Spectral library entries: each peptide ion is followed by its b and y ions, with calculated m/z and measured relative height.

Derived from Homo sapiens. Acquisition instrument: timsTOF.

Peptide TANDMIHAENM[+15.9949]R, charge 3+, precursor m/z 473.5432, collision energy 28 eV
mass=322.154, height=299 (y2)
mass=387.172, height=672 (y6^2)
mass=436.197, height=723 (y3)
mass=443.714, height=370 (y7^2)
mass=509.234, height=235 (y8^2)
mass=565.240, height=231 (y4)
mass=566.747, height=310 (y9^2)
mass=623.769, height=1000 (y10^2)
mass=636.277, height=342 (y5)
mass=646.286, height=135 (b6)
mass=659.287, height=566 (y11^2)
mass=773.336, height=708 (y6)
mass=886.420, height=384 (y7)
mass=983.425, height=199 (b9)
mass=1017.460, height=221 (y8)

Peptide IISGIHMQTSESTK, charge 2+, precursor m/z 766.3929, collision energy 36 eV
mass=314.207, height=600 (b3)
mass=335.193, height=692 (y3)
mass=371.229, height=754 (b4)
mass=464.235, height=577 (y4)
mass=484.313, height=1000 (b5)
mass=551.267, height=431 (y5)
mass=621.372, height=277 (b6)
mass=652.315, height=516 (y6)
mass=780.373, height=531 (y7)
mass=880.471, height=708 (b8)
mass=911.414, height=746 (y8)
mass=981.519, height=931 (b9)
mass=1048.473, height=692 (y9)
mass=1068.551, height=385 (b10)
mass=1161.557, height=315 (y10)
mass=1218.578, height=254 (y11)
mass=1284.625, height=400 (b12)
mass=1305.610, height=261 (y12)

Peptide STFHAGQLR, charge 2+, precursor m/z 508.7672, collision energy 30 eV
mass=416.262, height=211 (y3)
mass=473.214, height=98 (b4)
mass=473.283, height=778 (y4)
mass=544.251, height=96 (b5)
mass=544.320, height=1000 (y5)
mass=601.273, height=58 (b6)
mass=681.379, height=582 (y6)
mass=729.331, height=119 (b7)
mass=828.448, height=307 (y7)
mass=842.416, height=243 (b8)

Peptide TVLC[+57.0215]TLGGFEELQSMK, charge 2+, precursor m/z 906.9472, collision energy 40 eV
mass=278.153, height=254 (y2)
mass=314.207, height=305 (b3)
mass=365.185, height=234 (y3)
mass=474.238, height=609 (b4)
mass=493.244, height=371 (y4)
mass=575.286, height=508 (b5)
mass=606.328, height=137 (y5)
mass=688.370, height=1000 (b6)
mass=735.371, height=284 (y6)
mass=745.391, height=173 (b7)
mass=802.413, height=472 (b8)
mass=864.413, height=371 (y7)
mass=949.481, height=173 (b9)
mass=1011.482, height=228 (y8)
mass=1068.503, height=249 (y9)
mass=1125.525, height=487 (y10)
mass=1207.566, height=325 (b11)
mass=1238.609, height=391 (y11)
mass=1339.656, height=929 (y12)

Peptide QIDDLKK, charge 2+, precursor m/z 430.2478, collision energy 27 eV
mass=275.208, height=684 (y2)
mass=357.177, height=1000 (b3)
mass=388.292, height=578 (y3)
mass=472.204, height=251 (b4)
mass=503.319, height=719 (y4)
mass=585.288, height=472 (b5)
mass=618.346, height=347 (y5)
mass=731.430, height=608 (y6)

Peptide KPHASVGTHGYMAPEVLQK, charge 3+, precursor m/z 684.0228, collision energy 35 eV
mass=486.754, height=805 (b10^2)
mass=568.286, height=1000 (b11^2)
mass=636.824, height=941 (y11^2)
mass=669.325, height=941 (b13^2)
mass=713.419, height=712 (y6)
mass=782.372, height=780 (b15^2)
mass=912.957, height=491 (y17^2)
mass=915.480, height=441 (b9)
mass=972.501, height=407 (b10)

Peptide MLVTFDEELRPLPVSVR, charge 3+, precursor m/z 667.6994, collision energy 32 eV
mass=245.132, height=77 (b2)
mass=274.187, height=37 (y2)
mass=344.200, height=125 (b3)
mass=445.248, height=77 (b4)
mass=462.293, height=122 (y8^2)
mass=518.835, height=150 (y9^2)
mass=557.341, height=33 (y5)
mass=583.356, height=86 (y10^2)
mass=592.316, height=61 (b5)
mass=647.878, height=66 (y11^2)
mass=705.391, height=140 (y12^2)
mass=767.477, height=98 (y7)
mass=778.925, height=350 (y13^2)
mass=820.939, height=79 (b14^2)
mass=829.449, height=1000 (y14^2)
mass=864.455, height=64 (b15^2)
mass=878.983, height=780 (y15^2)
mass=935.525, height=224 (y16^2)
mass=1078.513, height=41 (b9)

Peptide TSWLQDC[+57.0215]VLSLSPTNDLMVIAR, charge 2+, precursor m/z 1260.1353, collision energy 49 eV
mass=246.156, height=422 (y2)
mass=359.240, height=633 (y3)
mass=458.309, height=376 (y4)
mass=488.250, height=587 (b4)
mass=589.349, height=981 (y5)
mass=702.433, height=1000 (y6)
mass=731.336, height=651 (b6)
mass=891.367, height=504 (b7)
mass=990.435, height=826 (b8)
mass=1103.519, height=312 (b9)
mass=1129.603, height=495 (y10)
mass=1190.551, height=973 (b10)
mass=1216.635, height=661 (y11)
mass=1303.635, height=670 (b11)
mass=1329.719, height=560 (y12)
mass=1390.667, height=293 (b12)
mass=1416.752, height=550 (y13)
mass=1529.836, height=550 (y14)

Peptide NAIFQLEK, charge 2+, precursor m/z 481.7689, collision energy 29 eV
mass=276.155, height=205 (y2)
mass=299.171, height=136 (b3)
mass=389.239, height=759 (y3)
mass=517.298, height=470 (y4)
mass=574.298, height=305 (b5)
mass=664.366, height=1000 (y5)
mass=777.451, height=799 (y6)
mass=816.425, height=124 (b7)
mass=848.488, height=148 (y7)

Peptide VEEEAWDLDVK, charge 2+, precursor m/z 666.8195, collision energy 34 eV
mass=229.118, height=1000 (b2)
mass=246.181, height=338 (y2)
mass=358.161, height=461 (b3)
mass=474.292, height=692 (y4)
mass=558.241, height=461 (b5)
mass=589.319, height=769 (y5)
mass=744.320, height=385 (b6)
mass=775.398, height=854 (y6)
mass=846.436, height=346 (y7)
mass=859.347, height=377 (b7)
mass=975.478, height=539 (y8)
mass=1104.521, height=516 (y9)
mass=1233.563, height=385 (y10)

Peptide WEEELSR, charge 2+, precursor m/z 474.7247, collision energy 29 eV
mass=262.151, height=357 (y2)
mass=316.129, height=222 (b2)
mass=375.235, height=446 (y3)
mass=504.278, height=348 (y4)
mass=574.214, height=77 (b4)
mass=633.320, height=353 (y5)
mass=687.298, height=126 (b5)
mass=762.363, height=1000 (y6)

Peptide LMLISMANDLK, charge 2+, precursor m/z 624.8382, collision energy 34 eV
mass=245.132, height=275 (b2)
mass=260.197, height=176 (y2)
mass=358.216, height=410 (b3)
mass=375.224, height=263 (y3)
mass=471.300, height=149 (b4)
mass=489.267, height=460 (y4)
mass=558.332, height=166 (b5)
mass=560.304, height=255 (y5)
mass=691.344, height=157 (y6)
mass=760.410, height=89 (b7)
mass=778.376, height=725 (y7)
mass=874.453, height=135 (b8)
mass=891.460, height=1000 (y8)
mass=989.479, height=94 (b9)
mass=1004.544, height=653 (y9)
mass=1135.585, height=195 (y10)

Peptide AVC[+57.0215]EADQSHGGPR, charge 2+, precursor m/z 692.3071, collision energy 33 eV
mass=272.172, height=803 (y2)
mass=331.143, height=573 (b3)
mass=386.215, height=709 (y4)
mass=460.186, height=367 (b4)
mass=523.274, height=342 (y5)
mass=610.306, height=487 (y6)
mass=646.250, height=701 (b6)
mass=738.364, height=197 (y7)
mass=774.309, height=778 (b7)
mass=853.391, height=1000 (y8)
mass=861.341, height=427 (b8)
mass=924.428, height=658 (y9)
mass=998.400, height=376 (b9)
mass=1053.471, height=410 (y10)
mass=1213.501, height=479 (y11)